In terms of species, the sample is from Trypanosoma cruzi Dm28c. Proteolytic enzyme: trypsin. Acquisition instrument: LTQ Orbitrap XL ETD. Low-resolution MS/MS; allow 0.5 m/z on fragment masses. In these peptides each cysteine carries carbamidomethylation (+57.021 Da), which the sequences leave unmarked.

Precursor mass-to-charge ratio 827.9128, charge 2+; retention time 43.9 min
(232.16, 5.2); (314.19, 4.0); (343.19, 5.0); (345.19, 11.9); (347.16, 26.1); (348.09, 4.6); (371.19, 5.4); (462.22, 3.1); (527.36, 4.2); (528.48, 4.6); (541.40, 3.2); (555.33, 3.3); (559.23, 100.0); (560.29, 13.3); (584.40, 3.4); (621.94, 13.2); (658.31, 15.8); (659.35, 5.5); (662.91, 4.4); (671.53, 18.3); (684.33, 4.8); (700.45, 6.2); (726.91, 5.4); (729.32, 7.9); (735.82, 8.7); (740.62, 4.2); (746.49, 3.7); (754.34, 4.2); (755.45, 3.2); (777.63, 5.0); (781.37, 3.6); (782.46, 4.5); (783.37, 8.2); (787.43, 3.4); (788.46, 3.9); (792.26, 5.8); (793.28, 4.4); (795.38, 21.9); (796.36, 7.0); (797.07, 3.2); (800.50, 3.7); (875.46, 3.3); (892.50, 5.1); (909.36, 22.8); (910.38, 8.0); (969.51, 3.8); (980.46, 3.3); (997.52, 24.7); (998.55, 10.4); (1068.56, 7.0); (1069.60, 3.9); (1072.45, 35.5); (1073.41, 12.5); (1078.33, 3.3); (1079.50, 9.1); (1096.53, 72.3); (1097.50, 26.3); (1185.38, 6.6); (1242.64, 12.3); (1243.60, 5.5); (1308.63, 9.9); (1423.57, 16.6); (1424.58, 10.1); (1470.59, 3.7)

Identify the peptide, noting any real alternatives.
ALEVGIYNHVPDDGR [near certain]

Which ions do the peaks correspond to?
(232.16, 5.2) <y2>; (314.19, 4.0) <b3>; (343.19, 5.0) <?>; (345.19, 11.9) <?>; (347.16, 26.1) <y3>; (348.09, 4.6) <?>; (371.19, 5.4) <?>; (462.22, 3.1) <y4>; (527.36, 4.2) <?>; (528.48, 4.6) <?>; (541.40, 3.2) <?>; (555.33, 3.3) <a6>; (559.23, 100.0) <y5>; (560.29, 13.3) <y5 isotope>; (584.40, 3.4) <?>; (621.94, 13.2) <y11 2+>; (658.31, 15.8) <y6>; (659.35, 5.5) <y6 isotope>; (662.91, 4.4) <?>; (671.53, 18.3) <y12 2+>; (684.33, 4.8) <?>; (700.45, 6.2) <?>; (726.91, 5.4) <?>; (729.32, 7.9) <b7-NH3>; (735.82, 8.7) <y13 2+>; (740.62, 4.2) <?>; (746.49, 3.7) <b7>; (754.34, 4.2) <?>; (755.45, 3.2) <?>; (777.63, 5.0) <?>; (781.37, 3.6) <?>; (782.46, 4.5) <?>; (783.37, 8.2) <y14-H2O 2+>; (787.43, 3.4) <?>; (788.46, 3.9) <?>; (792.26, 5.8) <?>; (793.28, 4.4) <?>; (795.38, 21.9) <y7>; (796.36, 7.0) <y7 isotope>; (797.07, 3.2) <?>; (800.50, 3.7) <?>; (875.46, 3.3) <?>; (892.50, 5.1) <?>; (909.36, 22.8) <y8>; (910.38, 8.0) <y8 isotope>; (969.51, 3.8) <a9>; (980.46, 3.3) <b9-NH3>; (997.52, 24.7) <b9>; (998.55, 10.4) <b9 isotope>; (1068.56, 7.0) <a10>; (1069.60, 3.9) <?>; (1072.45, 35.5) <y9>; (1073.41, 12.5) <y9 isotope>; (1078.33, 3.3) <?>; (1079.50, 9.1) <b10-NH3>; (1096.53, 72.3) <b10>; (1097.50, 26.3) <b10 isotope>; (1185.38, 6.6) <?>; (1242.64, 12.3) <y11>; (1243.60, 5.5) <y11 isotope>; (1308.63, 9.9) <b12>; (1423.57, 16.6) <b13>; (1424.58, 10.1) <b13 isotope>; (1470.59, 3.7) <y13>

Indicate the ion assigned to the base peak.
It is y5 at m/z 559.23: the last 5 residues (PDDGR), charge 1+.

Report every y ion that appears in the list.
y2, y3, y4, y5, y6, y7, y8, y9, y11, y12 and y13.